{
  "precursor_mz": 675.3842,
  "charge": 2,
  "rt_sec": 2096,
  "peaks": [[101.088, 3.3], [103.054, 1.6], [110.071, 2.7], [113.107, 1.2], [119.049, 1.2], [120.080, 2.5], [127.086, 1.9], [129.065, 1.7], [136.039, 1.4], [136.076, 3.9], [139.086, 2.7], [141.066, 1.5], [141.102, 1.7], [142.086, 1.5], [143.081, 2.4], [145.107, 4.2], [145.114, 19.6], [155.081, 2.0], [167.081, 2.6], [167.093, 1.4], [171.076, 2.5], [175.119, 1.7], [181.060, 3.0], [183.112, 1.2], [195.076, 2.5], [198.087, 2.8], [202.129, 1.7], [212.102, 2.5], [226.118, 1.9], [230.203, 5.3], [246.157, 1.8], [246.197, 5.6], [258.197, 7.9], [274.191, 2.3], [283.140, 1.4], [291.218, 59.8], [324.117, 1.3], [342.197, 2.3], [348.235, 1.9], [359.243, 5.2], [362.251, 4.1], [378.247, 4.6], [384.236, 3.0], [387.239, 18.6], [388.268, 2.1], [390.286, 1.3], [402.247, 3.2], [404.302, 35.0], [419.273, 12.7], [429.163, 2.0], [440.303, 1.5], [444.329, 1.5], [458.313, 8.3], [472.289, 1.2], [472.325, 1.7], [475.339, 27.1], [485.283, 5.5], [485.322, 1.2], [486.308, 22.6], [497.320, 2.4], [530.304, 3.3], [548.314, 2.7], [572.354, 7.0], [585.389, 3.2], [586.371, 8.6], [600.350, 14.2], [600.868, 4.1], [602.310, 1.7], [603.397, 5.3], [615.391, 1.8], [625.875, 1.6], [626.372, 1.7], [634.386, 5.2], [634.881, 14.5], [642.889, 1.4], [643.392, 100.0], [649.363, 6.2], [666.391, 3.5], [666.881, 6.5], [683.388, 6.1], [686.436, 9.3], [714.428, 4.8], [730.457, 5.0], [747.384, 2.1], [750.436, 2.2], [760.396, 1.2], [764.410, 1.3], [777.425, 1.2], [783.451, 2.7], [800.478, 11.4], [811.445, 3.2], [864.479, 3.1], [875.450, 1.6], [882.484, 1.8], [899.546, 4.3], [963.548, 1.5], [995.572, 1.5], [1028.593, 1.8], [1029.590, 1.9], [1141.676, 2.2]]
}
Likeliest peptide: [+144.1021]-LEVNM[+15.9949]QALK[+144.1021]
ID confidence: 0.99
Modified residues: an iTRAQ 4-plex tag on the N-terminus, oxidation on M5 and an iTRAQ 4-plex tag on K9; Molecular formula: C53[13C]6H104N14[15N]2O17S; Precursor mass error: -6.6 ppm; Intensity explained: 66%; Backbone bonds with an ion: 8 of 8; From protein: Myosin-11 (MYH11, P35749); Location: 1565-1573; Taxon: Homo sapiens
Peak annotations: 291.218 = y1; 404.302 = y2; 475.339 = y3; 603.397 = y4; 750.436 = y5; 864.479 = y6; 963.548 = y7; 258.197 = b1; 387.239 = b2; 486.308 = b3; 600.350 = b4; 747.384 = b5; 875.450 = b6; 274.191 = y1-NH3; 585.389 = y4-H2O; 586.371 = y4-NH3; 686.436 = y5-CH4SO; 800.478 = y6-CH4SO; 899.546 = y7-CH4SO; 1028.593 = y8-CH4SO; 683.388 = b5-CH4SO; 811.445 = b6-CH4SO; 882.484 = b7-CH4SO; 995.572 = b8-CH4SO; 230.203 = a1; 359.243 = a2; 458.313 = a3; 572.354 = a4; 643.392 = precursor-CH4SO++; 666.391 = precursor-H2O++; 666.881 = precursor-NH3++; 1029.590 = y8-CH4SO 13C

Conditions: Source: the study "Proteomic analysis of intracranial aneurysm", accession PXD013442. The sample under study is from Homo sapiens. Recorded for this sample: material: brain vessel tissue; groups in itraq mix: control and three intracranial aneurysm subgroups (pooled). The proteins had been digested by trypsin. Acquisition details: instrument LTQ Orbitrap, fragmentation HCD.